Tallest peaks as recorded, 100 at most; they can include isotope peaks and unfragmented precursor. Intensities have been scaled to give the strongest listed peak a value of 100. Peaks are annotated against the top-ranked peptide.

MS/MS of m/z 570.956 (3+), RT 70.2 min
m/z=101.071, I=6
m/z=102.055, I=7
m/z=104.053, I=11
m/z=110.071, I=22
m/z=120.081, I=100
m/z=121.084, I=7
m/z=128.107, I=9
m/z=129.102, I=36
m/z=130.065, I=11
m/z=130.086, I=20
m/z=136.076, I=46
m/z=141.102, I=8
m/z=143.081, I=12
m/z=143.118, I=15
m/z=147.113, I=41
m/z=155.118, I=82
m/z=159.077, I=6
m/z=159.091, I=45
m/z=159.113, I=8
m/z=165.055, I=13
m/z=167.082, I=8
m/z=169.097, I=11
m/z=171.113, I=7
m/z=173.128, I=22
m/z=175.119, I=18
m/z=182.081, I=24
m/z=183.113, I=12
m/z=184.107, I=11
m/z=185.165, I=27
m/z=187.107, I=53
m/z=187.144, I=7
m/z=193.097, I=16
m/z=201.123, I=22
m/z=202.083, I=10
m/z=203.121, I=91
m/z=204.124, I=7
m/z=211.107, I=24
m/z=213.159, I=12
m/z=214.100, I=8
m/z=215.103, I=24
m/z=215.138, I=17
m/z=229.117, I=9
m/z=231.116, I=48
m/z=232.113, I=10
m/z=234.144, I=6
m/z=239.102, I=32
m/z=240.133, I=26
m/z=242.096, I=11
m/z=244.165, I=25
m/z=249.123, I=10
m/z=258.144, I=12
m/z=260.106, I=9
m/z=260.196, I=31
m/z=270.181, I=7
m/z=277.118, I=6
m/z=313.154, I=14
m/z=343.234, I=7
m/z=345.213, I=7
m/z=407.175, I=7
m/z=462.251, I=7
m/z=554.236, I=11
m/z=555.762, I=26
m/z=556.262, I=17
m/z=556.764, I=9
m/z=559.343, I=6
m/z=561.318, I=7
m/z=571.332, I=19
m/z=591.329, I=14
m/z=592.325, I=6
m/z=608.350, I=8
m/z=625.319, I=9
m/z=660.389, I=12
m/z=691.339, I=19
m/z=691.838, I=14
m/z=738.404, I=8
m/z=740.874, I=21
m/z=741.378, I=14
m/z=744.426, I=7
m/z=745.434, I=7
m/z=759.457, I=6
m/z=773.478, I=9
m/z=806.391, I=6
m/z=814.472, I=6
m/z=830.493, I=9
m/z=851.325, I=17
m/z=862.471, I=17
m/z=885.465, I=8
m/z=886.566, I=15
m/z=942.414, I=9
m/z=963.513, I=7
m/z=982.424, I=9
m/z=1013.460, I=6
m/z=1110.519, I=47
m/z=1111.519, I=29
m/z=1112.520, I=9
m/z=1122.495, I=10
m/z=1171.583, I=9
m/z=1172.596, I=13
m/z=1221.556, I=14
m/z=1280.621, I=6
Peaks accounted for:
y1 +K	147.113
y2 +L	260.196
y9	1013.460
y10 +P	1110.519
y10(2+)	555.762
y12 +GL	1280.621
y13(2+) +T	691.339
y14(2+) +V	740.874
y15(2+) +M	806.391
b2 +VM	231.116
y1-H2O	129.102
y1-NH3	130.086
a2	203.121
internal VTG-H2O	240.133
internal VTG	258.144
imm(Q)	101.071
imm(M)	104.053
imm(W)	159.091
a2 M+1	204.124
y10(2+) M+1	556.262
y10(2+) M+2	556.764
y13(2+) M+1	691.838
y14(2+) M+1	741.378
y10 M+1	1111.519
y10 M+2	1112.520
Call: VMVTGLPASGSWQDLK + a sodium ion in place of a proton (+21.982 Da) (site open) (0.90)
Protein: LD40489p (SF2, Q9V3W7); Location: 117-132; Protein's organism: Drosophila melanogaster

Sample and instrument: Sample origin: Drosophila melanogaster. Digestion enzyme: trypsin. The instrument in this experiment was Q Exactive; ions were fragmented by HCD.